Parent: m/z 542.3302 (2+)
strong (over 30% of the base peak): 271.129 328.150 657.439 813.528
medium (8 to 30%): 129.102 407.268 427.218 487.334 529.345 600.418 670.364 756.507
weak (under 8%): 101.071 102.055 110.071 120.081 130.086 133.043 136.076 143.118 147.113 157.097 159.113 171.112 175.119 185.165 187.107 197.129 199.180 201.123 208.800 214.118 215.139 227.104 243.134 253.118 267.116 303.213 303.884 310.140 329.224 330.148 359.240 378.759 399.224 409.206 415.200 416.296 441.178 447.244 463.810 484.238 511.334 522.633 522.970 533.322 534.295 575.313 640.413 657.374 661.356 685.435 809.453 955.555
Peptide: [Formyl]-ELGVGIALRK (90%)
Elemental formula: C48H86N14O14 | Calculated monoisotopic mass: 1082.6448 Da | Error: +1.0 ppm | Cleavages seen: 9 of 9 | Protein: Fatty acid-binding protein 5 (FABP5, Q01469) | Position in protein: 25-34 | Order taken from the database: none
Ion assignments:
mz,ion
102.055,imm. E
129.102,y1-18
130.086,y1-17
143.118,int. LG-28
147.113,y1
157.097,int. GV
171.112,int. LG
214.118,int. GVG
243.134,a2
253.118,b2-18
271.129,b2
303.213,y2
310.140,b3-18
328.150,b3
329.224,y6^2
378.759,y7^2
399.224,a4
407.268,y8^2
409.206,b4-18
416.296,y3
427.218,b4
463.810,y9^2
484.238,b5
487.334,y4
533.322,precursor-18^2
600.418,y5
640.413,y6-17
657.439,y6
756.507,y7
813.528,y8

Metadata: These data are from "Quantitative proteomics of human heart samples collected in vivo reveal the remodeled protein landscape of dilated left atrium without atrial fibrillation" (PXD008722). organism=Homo sapiens. The sample: material: right atrium biopsy; clinical group: mitral valve regurgitation; fraction: 9. Proteins were proteolysed with trypsin. Peptides were fragmented with HCD and the spectra were recorded on Q Exactive.